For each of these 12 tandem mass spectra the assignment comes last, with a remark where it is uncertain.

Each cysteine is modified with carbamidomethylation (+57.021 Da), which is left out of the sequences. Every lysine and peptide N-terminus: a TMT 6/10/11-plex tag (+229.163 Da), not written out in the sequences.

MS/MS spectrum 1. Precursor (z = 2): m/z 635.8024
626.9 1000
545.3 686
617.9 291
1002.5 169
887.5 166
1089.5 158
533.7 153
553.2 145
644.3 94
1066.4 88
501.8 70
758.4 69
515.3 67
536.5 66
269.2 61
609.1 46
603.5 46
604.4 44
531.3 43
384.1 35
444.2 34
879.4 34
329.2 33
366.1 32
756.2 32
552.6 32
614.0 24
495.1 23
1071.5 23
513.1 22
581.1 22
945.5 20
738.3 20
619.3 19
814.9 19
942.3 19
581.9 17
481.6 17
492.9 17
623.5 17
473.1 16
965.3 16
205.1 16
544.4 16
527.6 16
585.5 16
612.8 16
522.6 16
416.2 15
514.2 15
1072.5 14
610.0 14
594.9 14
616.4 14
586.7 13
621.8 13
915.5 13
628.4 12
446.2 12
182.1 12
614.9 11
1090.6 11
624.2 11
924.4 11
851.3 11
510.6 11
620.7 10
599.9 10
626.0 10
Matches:
* VSVENEDSY (confidence 99%)
Theoretical neutral mass: 1269.5928 Da
Precursor mass error: -2.0 ppm
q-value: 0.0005
From protein: Phosphatidylinositol 5-phosphate 4-kinase type-2 gamma (Pip4k2c, O88370)
Species: Rattus norvegicus
Matched peaks: y2 (269.2) | b1 (329.2) | y3-H2O (366.1) | y3 (384.1) | y4-H2O (495.1) | y4 (513.1) | b3 (515.3) | y5-H2O (609.1) | y5-H2O isotope (610.0) | parent-H2O²⁺ (626.9) | b4 (644.3) | y6 (756.2) | b5 (758.4) | b6 (887.5) | b7 (1002.5) | b8-H2O (1071.5) | b8 (1089.5) | b8 isotope (1090.6)

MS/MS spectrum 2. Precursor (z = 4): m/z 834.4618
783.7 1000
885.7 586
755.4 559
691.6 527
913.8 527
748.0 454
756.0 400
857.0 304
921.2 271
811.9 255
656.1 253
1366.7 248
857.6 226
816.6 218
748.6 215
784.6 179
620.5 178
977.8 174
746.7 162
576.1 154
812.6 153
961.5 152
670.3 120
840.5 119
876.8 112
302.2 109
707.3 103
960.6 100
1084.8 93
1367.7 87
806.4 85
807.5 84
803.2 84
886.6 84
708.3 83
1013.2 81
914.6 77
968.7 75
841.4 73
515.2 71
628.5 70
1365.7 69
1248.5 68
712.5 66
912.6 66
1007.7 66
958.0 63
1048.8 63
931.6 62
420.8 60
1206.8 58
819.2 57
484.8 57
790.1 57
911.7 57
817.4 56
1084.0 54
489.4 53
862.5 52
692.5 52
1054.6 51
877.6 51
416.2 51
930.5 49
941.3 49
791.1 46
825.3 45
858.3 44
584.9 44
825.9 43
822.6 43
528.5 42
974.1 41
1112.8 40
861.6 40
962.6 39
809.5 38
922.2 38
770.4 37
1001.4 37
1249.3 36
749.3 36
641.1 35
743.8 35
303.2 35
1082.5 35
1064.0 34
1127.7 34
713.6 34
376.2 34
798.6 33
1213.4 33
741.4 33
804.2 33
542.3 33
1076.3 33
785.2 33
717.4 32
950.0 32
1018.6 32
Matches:
* ANLLAAQGSIAAALAFLPDNTNQPDIVQLR (confidence 99%)
Theoretical neutral mass: 3333.8248 Da
Precursor mass error: -2.0 ppm
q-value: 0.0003
From protein: Protein transport protein Sec31A (Sec31a, Q9Z2Q1)
Species: Rattus norvegicus
Matched peaks: y3 (416.2) | y4 (515.2) | b11²⁺ (620.5) | y5 (628.5) | b12²⁺ (656.1) | b13²⁺ (691.6) | b5 (712.5) | b5 isotope (713.6) | b14²⁺ (748.0) | y13²⁺ (755.4) | b15²⁺ or b6 (783.7) | y14²⁺ (811.9) | y7 (840.5) | y7 isotope (841.4) | b16²⁺ (857.0) | y15²⁺ (885.7) | b17²⁺ (913.8) | y16²⁺ (921.2) | y17²⁺ (977.8) | y18²⁺ (1013.2) | y9 (1082.5)

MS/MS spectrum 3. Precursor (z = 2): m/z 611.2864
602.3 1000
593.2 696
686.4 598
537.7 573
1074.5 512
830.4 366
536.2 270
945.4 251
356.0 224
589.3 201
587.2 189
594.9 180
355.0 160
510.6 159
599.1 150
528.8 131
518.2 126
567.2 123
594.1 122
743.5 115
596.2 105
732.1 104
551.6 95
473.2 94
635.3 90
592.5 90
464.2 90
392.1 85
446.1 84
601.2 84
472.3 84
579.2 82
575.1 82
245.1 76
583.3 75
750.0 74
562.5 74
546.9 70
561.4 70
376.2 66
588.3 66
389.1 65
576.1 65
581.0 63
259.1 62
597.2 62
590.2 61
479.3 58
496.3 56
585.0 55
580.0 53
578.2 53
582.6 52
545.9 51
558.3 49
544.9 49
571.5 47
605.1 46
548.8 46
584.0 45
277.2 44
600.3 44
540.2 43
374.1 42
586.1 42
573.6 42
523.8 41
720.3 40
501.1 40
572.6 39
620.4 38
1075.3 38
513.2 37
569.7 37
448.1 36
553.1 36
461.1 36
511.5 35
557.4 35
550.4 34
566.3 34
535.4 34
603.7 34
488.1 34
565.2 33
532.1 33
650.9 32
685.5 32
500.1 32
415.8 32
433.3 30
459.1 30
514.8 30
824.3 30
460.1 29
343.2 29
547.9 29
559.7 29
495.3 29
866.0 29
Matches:
* IEDVGSDEE (confidence 99%)
Theoretical neutral mass: 1220.5611 Da
Precursor mass error: -2.4 ppm
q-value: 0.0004
Matched peaks: y2-H2O (259.1) | y2 (277.2) | b1 (343.2) | y3-H2O (374.1) | y3 (392.1) | b2 (472.3) | y5-H2O (518.2) | y5 (536.2) | b3 (587.2) | b3 isotope (588.3) | parent-H2O²⁺ (602.3) | y6 (635.3) | b4 (686.4) | b5 (743.5) | b6 (830.4) | b7 (945.4) | b8 (1074.5) | b8 isotope (1075.3)

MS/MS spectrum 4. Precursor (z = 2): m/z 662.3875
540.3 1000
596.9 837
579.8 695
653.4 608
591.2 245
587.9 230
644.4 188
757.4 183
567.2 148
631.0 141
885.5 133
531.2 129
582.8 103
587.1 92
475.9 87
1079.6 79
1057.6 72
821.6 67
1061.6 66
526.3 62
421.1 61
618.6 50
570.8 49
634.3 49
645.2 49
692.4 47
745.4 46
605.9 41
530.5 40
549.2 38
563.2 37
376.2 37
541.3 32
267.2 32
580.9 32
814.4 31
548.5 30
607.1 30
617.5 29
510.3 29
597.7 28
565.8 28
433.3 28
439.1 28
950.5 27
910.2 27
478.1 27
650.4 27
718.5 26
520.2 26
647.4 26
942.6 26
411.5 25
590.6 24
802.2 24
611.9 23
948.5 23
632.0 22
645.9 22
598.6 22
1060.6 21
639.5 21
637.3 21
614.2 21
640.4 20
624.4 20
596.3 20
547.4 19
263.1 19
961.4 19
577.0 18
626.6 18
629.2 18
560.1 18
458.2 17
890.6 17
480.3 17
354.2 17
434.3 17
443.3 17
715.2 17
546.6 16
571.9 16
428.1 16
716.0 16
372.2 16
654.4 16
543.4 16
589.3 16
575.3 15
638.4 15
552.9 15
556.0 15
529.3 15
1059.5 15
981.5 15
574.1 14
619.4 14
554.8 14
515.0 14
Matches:
* LHVLEEELL (confidence 99%)
Theoretical neutral mass: 1322.7649 Da
Precursor mass error: -3.3 ppm
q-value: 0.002
From protein: 3-hydroxyisobutyryl-CoA hydrolase, mitochondrial (Hibch, Q5XIE6)
Species: Rattus norvegicus
Matched peaks: b6²⁺ (475.9) | b7²⁺ (540.3) | b8-H2O²⁺ (587.9) | b8²⁺ (596.9) | parent-H2O²⁺ (653.4) | b4 (692.4) | y6 (745.4) | b5 (821.6) | b6 (950.5) | b7-H2O (1061.6) | b7 (1079.6)

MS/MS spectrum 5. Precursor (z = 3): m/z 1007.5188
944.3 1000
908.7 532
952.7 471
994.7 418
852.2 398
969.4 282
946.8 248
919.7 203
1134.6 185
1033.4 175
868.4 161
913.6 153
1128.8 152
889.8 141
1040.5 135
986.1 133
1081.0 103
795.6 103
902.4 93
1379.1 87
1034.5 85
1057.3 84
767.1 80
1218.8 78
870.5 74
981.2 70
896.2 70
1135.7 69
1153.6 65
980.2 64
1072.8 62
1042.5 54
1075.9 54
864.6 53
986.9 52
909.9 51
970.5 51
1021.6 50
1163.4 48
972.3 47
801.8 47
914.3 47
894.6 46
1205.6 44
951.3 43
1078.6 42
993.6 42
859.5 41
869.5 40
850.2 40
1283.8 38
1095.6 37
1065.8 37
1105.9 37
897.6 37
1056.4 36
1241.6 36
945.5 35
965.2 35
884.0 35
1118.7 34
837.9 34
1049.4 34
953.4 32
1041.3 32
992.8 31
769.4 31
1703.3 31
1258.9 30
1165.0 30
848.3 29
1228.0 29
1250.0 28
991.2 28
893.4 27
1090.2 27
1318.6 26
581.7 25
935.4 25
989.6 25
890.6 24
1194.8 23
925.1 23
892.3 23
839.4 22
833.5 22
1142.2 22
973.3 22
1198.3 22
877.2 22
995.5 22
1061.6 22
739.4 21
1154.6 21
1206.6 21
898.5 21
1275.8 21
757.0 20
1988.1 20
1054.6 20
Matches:
* FVNEAVLCLQEGILATPEEGDIGAVF (confidence 60%)
Matched peaks: b12²⁺ (795.6) | b13²⁺ (852.2) | b6 (889.8) | b6 isotope (890.6) | b14²⁺ (908.7) | b15²⁺ (944.3) | b16²⁺ (994.7) | y10 (1033.4) | y10 isotope (1034.5) | y11 (1134.6) | y11 isotope (1135.7) | y12 (1205.6) | y12 isotope (1206.6) | b9 (1275.8) | y13 (1318.6) | b24²⁺ (1379.1) | b16 (1988.1)

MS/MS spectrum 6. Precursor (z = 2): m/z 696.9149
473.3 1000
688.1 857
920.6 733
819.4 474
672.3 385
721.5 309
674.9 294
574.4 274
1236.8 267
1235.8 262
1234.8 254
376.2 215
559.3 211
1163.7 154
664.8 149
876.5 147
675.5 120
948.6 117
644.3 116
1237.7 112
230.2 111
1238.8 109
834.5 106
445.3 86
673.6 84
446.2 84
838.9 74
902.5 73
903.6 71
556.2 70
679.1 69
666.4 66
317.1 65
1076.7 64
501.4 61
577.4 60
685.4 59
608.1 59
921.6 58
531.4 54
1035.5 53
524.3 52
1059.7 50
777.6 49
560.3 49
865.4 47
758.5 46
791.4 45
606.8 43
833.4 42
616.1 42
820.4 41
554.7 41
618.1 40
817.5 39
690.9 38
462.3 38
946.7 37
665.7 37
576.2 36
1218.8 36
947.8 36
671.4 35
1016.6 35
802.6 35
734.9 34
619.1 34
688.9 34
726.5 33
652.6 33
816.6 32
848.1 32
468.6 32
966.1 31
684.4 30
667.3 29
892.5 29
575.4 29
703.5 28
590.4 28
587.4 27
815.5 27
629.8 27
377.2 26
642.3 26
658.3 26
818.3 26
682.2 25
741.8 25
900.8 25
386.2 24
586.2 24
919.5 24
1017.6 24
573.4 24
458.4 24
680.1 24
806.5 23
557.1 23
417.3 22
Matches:
* SQNLFTPK (confidence 99%)
Theoretical neutral mass: 1391.8178 Da
Precursor mass error: -1.9 ppm
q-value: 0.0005
From protein: Dolichyl-diphosphooligosaccharide--protein glycosyltransferase subunit 2 (Rpn2, P25235)
Species: Rattus norvegicus
Matched peaks: b1 (317.1) | y1 (376.2) | y1 isotope (377.2) | a2 (417.3) | b2 (445.3) | y2 (473.3) | b3 (559.3) | b3 isotope (560.3) | y3 (574.4) | y3 isotope (575.4) | b4 (672.3) | parent-H2O²⁺ (688.1) | y4-H2O (703.5) | y4 (721.5) | a5 (791.4) | b5 (819.4) | b5 isotope (820.4) | y5 (834.5) | a6 (892.5) | b6-H2O (902.5) | b6 (920.6) | b6 isotope (921.6) | y6 (948.6) | y7 (1076.7)

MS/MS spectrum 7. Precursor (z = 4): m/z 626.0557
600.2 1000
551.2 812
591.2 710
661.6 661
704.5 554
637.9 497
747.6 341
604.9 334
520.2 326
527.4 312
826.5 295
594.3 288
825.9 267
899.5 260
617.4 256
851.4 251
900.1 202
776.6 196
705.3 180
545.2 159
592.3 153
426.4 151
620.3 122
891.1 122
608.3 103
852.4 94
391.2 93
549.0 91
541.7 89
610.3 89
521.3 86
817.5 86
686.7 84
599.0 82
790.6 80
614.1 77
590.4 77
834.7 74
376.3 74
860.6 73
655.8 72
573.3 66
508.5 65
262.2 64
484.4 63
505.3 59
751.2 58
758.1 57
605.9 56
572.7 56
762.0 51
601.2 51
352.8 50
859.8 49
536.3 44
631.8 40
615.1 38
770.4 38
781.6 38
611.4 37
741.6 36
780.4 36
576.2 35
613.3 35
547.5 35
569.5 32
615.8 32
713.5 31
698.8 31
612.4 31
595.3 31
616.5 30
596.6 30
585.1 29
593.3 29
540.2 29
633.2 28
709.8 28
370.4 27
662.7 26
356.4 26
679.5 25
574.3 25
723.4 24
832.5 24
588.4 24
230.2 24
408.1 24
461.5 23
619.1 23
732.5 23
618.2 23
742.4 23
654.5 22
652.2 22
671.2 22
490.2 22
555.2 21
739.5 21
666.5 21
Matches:
* TSHGHCGLLSENGAFLAEESR (confidence 99%)
Theoretical neutral mass: 2500.1968 Da
Precursor mass error: -1.2 ppm
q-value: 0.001
From protein: Delta-aminolevulinic acid dehydratase (Alad, P06214)
Species: Rattus norvegicus
Matched peaks: y2 (262.2) | y3 (391.2) | y7²⁺ (426.4) | y4 (520.2) | y4 isotope (521.3) | a3 or b13³⁺ (527.4) | b14³⁺ (551.2) | b3 (555.2) | y5 (591.2) | y5 isotope (592.3) | b15³⁺ (600.2) | b16³⁺ (637.9) | b17³⁺ (661.6) | y6 (704.5) | b19³⁺ (747.6) | b20³⁺ (776.6) | b13²⁺ (790.6) | b14²⁺ (825.9) | y7 (851.4) | y7 isotope (852.4) | b15²⁺ (899.5)

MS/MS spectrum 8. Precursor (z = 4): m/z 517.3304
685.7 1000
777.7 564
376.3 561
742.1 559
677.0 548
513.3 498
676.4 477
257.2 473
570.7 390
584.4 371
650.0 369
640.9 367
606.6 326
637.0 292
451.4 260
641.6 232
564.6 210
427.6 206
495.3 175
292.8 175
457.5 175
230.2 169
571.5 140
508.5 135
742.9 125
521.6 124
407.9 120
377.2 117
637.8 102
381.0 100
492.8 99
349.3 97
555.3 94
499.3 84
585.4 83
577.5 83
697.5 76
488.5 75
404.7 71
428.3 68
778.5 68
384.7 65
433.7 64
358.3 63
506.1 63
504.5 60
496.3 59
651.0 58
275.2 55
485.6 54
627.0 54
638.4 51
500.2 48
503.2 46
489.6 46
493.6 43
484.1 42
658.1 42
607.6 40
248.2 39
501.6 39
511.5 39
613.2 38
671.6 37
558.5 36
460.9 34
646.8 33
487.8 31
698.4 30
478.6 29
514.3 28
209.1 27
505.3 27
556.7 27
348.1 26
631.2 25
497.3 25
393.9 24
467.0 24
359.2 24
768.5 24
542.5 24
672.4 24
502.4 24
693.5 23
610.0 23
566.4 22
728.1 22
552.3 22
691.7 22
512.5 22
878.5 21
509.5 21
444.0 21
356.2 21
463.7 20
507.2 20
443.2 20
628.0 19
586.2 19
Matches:
* QKVVAGVASALAHK (confidence 99%)
Theoretical neutral mass: 2065.2980 Da
Precursor mass error: -2.7 ppm
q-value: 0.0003
Matched peaks: y2²⁺ (257.2) | y3²⁺ (292.8) | y4²⁺ or b2-H2O²⁺ (349.3) | y1 (376.3) | y1 isotope (377.2) | b3²⁺ (407.9) | y12³⁺ (451.4) | b4²⁺ (457.5) | b5²⁺ (492.8) | y2-H2O (495.3) | y2 or y8²⁺ (513.3) | b6²⁺ (521.6) | b13³⁺ or y13-H2O³⁺ (564.6) | b7²⁺ or y13³⁺ (570.7) | y10²⁺ (577.5) | y3 (584.4) | y3 isotope (585.4) | b8²⁺ (606.6) | b9-H2O²⁺ (640.9) | b9²⁺ (650.0) | y12²⁺ (676.4) | b10²⁺ (685.7) | b11²⁺ (742.1) | b12²⁺ (777.7)

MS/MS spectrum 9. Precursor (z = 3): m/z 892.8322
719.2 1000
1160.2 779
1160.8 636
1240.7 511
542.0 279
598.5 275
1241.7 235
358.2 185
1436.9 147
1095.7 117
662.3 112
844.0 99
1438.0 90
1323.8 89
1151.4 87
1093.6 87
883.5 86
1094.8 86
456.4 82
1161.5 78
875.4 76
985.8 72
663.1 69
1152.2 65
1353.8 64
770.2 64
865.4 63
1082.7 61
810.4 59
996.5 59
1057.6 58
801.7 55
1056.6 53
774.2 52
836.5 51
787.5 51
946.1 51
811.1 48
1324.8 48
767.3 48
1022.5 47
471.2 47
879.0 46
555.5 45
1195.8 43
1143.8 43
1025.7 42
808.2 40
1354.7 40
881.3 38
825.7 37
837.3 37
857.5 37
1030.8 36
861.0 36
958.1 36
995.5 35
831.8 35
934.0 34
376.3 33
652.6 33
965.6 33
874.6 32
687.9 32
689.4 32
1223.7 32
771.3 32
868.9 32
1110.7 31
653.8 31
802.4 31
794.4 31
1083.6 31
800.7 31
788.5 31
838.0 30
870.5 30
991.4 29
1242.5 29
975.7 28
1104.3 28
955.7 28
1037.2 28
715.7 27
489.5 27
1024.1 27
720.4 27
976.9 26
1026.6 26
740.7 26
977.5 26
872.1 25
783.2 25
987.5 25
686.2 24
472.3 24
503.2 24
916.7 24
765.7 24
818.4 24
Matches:
* IIPTLEEGLQLPSPTATSQLPLE (confidence 99%)
Theoretical neutral mass: 2675.4836 Da
Precursor mass error: -3.3 ppm
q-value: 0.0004
Matched peaks: y3 (358.2) | b2 (456.4) | y4 (471.2) | b8²⁺ (542.0) | b9²⁺ (598.5) | b11²⁺ (719.2) | y7 (787.5) | y7 isotope (788.5) | b7 (1025.7) | b7 isotope (1026.6) | y10 (1056.6) | b8 (1082.7) | b8 isotope (1083.6) | b20-H2O²⁺ (1151.4) | b20²⁺ (1160.2) | b9 (1195.8) | y12 (1240.7) | y12 isotope (1241.7) | b10 (1323.8) | b10 isotope (1324.8) | y13 (1353.8) | y13 isotope (1354.7) | b11 (1436.9) | b11 isotope (1438.0)

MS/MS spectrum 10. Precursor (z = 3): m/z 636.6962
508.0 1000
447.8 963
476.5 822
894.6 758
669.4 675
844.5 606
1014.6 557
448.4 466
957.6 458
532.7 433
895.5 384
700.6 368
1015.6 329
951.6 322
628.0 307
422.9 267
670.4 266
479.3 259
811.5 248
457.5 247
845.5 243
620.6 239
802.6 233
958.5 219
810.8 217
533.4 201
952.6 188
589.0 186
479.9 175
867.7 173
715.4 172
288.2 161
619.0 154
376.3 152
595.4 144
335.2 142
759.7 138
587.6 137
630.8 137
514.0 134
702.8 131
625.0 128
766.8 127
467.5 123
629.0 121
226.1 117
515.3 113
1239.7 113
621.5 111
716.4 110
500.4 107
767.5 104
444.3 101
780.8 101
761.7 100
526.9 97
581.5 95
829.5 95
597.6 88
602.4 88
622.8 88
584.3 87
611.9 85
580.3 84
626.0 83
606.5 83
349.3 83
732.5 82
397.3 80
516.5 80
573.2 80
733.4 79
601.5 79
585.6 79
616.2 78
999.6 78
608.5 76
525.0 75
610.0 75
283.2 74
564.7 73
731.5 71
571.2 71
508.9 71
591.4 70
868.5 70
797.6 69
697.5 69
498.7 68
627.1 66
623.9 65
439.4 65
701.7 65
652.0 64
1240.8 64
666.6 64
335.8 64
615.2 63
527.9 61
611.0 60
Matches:
* N[Deamidated]GISLELGPQPQGVLR (confidence 95%)
Theoretical neutral mass: 1907.0679 Da
Precursor mass error: -0.6 ppm
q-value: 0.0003
From protein: N-acyl-aromatic-L-amino acid amidohydrolase (carboxylate-forming) (Acy3, Q5M876)
Species: Rattus norvegicus
Matched peaks: y2 (288.2) | y4 (444.3) | y8²⁺ (447.8) | y9²⁺ (476.5) | b8²⁺ (508.0) | b3 (515.3) | y10²⁺ (532.7) | y11²⁺ (597.6) | b4 (602.4) | b10²⁺ (620.6) | parent-H2O³⁺ (630.8) | y6 (669.4) | y6 isotope (670.4) | b5 (715.4) | b13²⁺ (761.7) | y7 (797.6) | b6 (844.5) | b6 isotope (845.5) | b15²⁺ (867.7) | y8 (894.6) | y8 isotope (895.5) | y9 (951.6) | y9 isotope (952.6) | b7 (957.6) | b7 isotope (958.5) | b8 (1014.6) | b8 isotope (1015.6) | b10 (1239.7) | b10 isotope (1240.8)

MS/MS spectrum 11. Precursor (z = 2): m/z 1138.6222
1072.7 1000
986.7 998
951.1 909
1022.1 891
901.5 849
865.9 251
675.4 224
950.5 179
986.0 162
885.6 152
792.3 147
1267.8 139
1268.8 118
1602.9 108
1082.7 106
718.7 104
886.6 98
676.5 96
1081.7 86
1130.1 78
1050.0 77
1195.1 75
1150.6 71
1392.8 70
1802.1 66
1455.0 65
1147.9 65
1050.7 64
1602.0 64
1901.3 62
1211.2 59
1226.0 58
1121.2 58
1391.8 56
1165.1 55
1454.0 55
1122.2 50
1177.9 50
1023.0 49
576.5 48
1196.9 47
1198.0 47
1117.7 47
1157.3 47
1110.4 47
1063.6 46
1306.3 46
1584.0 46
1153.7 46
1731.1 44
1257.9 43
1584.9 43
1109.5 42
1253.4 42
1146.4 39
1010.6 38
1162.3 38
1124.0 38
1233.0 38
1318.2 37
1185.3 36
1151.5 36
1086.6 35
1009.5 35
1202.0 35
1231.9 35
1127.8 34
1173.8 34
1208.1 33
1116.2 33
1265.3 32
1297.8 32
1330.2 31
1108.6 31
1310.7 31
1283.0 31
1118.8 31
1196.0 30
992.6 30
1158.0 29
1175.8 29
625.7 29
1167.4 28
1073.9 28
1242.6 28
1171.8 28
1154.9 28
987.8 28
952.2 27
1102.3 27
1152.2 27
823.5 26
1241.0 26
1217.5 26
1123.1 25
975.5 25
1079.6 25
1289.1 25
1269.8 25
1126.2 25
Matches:
* AQFVPLPVSVSVEFAVAATD (confidence 90%)
Theoretical neutral mass: 2275.2303 Da
Precursor mass error: -0.2 ppm
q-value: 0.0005
From protein: Alpha-2-HS-glycoprotein (AHSG, P12763)
Species: Bos taurus
Matched peaks: b3 (576.5) | b4 (675.4) | b4 isotope (676.5) | y8 (823.5) | b6 (885.6) | b6 isotope (886.6) | y10 (1009.5) | b8 (1081.7) | y11 (1108.6) | b9-H2O (1150.6) | b9-H2O isotope (1151.5) | b10 (1267.8) | b10 isotope (1268.8) | y14 (1391.8) | b12 (1454.0) | y16 (1602.0)

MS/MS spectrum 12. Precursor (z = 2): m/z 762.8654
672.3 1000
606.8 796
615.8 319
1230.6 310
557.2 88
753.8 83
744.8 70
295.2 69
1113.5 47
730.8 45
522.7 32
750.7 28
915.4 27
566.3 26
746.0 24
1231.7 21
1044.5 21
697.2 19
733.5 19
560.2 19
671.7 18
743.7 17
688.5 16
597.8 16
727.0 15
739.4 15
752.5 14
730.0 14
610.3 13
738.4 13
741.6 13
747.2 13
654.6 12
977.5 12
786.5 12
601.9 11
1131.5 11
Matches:
* GSADPEEESVLY (confidence 90%)
Theoretical neutral mass: 1523.7194 Da
Precursor mass error: -2.1 ppm
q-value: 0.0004
From protein: Mitochondrial import receptor subunit TOM34 (Tomm34, Q3KRD5)
Species: Rattus norvegicus
Matched peaks: y2 (295.2) | y5 (610.3) | parent-H2O²⁺ (753.8) | b7 (915.4) | b8 (1044.5) | b9-H2O (1113.5) | b9 (1131.5) | b10 (1230.6) | b10 isotope (1231.7)

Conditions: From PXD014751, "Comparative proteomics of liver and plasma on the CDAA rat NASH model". Origin (species): Rattus norvegicus. Sample details: strain: Han Wistar (RjHan:WI); time: 12 weeks on diet; diet: CDAA and CSAA animals mixed in one TMT plex. Protease: trypsin. Precursors were fragmented using CID; instrument: Orbitrap Fusion Lumos. Low-resolution MS/MS; allow 0.5 m/z on fragment masses.